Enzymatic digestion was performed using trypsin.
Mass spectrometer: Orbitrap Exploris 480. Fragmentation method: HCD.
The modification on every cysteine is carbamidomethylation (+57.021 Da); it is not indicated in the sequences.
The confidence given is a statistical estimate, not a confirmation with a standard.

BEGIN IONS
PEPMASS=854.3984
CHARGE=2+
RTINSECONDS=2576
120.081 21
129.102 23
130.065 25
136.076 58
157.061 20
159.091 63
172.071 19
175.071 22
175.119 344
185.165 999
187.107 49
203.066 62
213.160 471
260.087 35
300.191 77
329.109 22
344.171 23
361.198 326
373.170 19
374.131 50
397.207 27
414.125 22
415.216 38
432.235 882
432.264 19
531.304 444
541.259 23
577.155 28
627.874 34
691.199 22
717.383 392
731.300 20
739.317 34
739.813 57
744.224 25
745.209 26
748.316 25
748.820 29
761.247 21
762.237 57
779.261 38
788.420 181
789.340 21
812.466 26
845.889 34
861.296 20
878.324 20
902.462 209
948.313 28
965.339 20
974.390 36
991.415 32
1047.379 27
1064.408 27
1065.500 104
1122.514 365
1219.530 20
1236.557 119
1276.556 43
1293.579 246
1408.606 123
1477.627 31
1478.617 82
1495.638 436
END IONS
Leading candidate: IVSDGNGM(+31.99)NAWVAWR (0.90)
Mods: dioxidation on M8
Theoretical neutral mass: 1706.7835 Da
Protein match: Lysozyme C (LYZ, P00698)
Protein positions: 116-130
Protein's organism: Gallus gallus
Order not fixed by the main ion series: I1-V2
Annotated peaks: 175.119 [y1], 361.198 [y2], 432.235 [y3], 531.304 [y4], 717.383 [y5], 788.420 [y6], 902.462 [y7], 1065.500 [y8], 1122.514 [y9], 1236.557 [y10], 1293.579 [y11], 1408.606 [y12], 1495.638 [y13], 748.316 [y13 2+], 213.160 [b2], 300.191 [b3], 415.216 [b4], 991.415 [b10], 1276.556 [b12], 344.171 [y2-NH3], 1219.530 [y10-NH3], 1477.627 [y13-H2O], 1478.617 [y13-NH3], 739.317 [y13-H2O 2+], 739.813 [y13-NH3 2+], 789.340 [y14-NH3 2+], 397.207 [b4-H2O], 974.390 [b10-NH3], 185.165 [a2], 845.889 [p-NH3 2+], 172.071 [int(GN)], 175.071 [int(SD-CO)], 187.107 [int(VS)], 203.066 [int(SD)], 260.087 [int(SDG)], 374.131 [int(SDGN)], 159.091 [imm. W], 748.820 [y13 2+ 13C]